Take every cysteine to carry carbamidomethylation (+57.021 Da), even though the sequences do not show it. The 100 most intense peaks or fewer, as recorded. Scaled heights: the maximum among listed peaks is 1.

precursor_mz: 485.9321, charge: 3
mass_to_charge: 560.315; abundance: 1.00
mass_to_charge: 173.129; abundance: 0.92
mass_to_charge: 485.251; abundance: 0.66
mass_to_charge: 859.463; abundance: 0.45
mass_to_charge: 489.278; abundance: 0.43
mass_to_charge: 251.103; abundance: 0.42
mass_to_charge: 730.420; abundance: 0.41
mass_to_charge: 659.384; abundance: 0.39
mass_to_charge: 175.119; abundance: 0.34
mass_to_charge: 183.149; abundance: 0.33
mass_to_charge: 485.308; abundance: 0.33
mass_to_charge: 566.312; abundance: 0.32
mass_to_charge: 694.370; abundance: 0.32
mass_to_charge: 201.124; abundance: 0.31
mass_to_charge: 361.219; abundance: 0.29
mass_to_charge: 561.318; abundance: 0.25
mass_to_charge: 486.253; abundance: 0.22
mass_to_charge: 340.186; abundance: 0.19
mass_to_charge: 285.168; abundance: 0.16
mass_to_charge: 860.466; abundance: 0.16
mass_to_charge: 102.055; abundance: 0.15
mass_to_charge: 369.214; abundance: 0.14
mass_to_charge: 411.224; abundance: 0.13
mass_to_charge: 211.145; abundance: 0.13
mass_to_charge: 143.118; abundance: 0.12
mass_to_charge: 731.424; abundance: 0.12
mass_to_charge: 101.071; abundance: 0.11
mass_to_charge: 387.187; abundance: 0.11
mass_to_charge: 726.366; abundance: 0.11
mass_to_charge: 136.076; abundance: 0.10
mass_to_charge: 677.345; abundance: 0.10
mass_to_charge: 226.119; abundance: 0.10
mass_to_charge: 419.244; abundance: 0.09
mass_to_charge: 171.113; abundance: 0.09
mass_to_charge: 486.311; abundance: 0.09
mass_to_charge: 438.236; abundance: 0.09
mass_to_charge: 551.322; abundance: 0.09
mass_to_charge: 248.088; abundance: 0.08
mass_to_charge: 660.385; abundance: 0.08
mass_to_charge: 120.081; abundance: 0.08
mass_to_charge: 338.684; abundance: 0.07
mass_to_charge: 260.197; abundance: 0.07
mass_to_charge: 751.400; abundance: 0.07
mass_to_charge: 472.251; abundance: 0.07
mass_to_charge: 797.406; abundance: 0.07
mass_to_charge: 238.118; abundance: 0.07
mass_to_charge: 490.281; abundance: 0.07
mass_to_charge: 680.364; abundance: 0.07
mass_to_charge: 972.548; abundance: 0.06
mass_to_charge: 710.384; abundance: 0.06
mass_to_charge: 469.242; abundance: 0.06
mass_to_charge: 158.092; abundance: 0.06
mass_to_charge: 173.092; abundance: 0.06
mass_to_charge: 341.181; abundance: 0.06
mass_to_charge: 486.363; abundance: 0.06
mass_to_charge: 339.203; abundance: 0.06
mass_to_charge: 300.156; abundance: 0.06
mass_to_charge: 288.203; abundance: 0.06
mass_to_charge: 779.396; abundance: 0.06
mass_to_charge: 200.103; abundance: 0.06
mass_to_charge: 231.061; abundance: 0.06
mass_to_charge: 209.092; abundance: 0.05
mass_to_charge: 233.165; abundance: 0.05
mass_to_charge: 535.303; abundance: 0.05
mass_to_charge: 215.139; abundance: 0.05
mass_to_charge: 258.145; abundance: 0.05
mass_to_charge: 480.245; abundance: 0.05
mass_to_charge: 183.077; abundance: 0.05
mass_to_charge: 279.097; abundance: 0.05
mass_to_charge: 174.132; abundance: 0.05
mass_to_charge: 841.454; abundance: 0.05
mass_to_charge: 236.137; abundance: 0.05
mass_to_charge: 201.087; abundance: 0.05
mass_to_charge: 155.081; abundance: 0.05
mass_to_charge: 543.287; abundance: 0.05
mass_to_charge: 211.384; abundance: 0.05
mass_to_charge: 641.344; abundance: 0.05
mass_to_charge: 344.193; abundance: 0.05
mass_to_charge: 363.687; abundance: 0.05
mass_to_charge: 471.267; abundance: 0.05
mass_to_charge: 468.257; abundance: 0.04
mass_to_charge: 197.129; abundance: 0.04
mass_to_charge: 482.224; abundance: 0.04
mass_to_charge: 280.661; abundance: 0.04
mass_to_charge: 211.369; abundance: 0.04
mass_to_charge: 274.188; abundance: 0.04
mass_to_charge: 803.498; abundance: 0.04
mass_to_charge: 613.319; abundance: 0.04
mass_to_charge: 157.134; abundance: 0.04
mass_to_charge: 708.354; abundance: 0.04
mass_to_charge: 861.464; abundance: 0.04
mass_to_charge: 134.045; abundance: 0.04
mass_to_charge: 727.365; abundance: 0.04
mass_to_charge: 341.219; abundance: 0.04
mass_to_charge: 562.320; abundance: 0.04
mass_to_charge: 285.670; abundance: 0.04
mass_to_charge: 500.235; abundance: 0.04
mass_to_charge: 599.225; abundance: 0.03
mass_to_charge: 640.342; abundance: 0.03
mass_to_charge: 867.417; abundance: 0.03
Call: SLGT[Formyl]PIEAVAQSVR
Conf.: 0.85
Alternative assignments: something unlisted, 0.15
Modified residues: formylation on T4
Formula: C62H106N18O22
Calculated monoisotopic mass: 1454.7729 Da
Mass error: +1.1 ppm
Intensity explained: 61%
Cleavages seen: 12 of 13
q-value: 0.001
Protein match: Allophycocyanin alpha chain (apcA, Q01951)
Species: Synechocystis sp.
Precursor neutral mass: 1454.774 Da
Residues the ladder does not order: S1-L2
Marked peaks: y5 (560.315), a2 (173.129), y8 (859.463), y4 (489.278), y7 (730.420), y6 (659.384), y1 (175.119), internal-PI-CO (183.149), b2 (201.124), y3 (361.219), y5+i (561.318), internal-T[Formyl]PI (340.186), y8+i (860.466), imm. E (102.055), internal-PIEA (411.224), internal-PI (211.145), internal-LG-CO (143.118), y7+i (731.424), imm. Q (101.071), b4 (387.187), b7 (726.366), internal-LG (171.113), y6+i (660.385), y4-NH3 (472.251), b8 (797.406), y4+i (490.281), y9 (972.548), y1-NH3 (158.092), internal-EA-CO (173.092), internal-LGT[Formyl] (300.156), b8-H2O (779.396), internal-AQ (200.103), y10²⁺ (535.303), b3 (258.145), internal-EA-H2O (183.077), a2+i (174.132), y8-H2O (841.454), y4-H2O²⁺ (236.137), internal-EA (201.087), y5-NH3 (543.287), y3-NH3 (344.193), y4-H2O (471.267), y5²⁺ (280.661), y2 (274.188), b7-H2O (708.354), y8+2i (861.464), b7+i (727.365), y5+2i (562.320)

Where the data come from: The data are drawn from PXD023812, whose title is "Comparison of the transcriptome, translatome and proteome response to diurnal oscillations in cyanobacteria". organism=Synechocystis sp. PCC 6803 substr. GT-I. The sample: strain: PCC 6803 substrain GT-I; material: cells; medium: BG-11; setting: turbidostat photobioreactor, artificial day-night light regime, 7% CO2. The proteins underwent trypsin digestion. Measured on Q Exactive HF (HCD).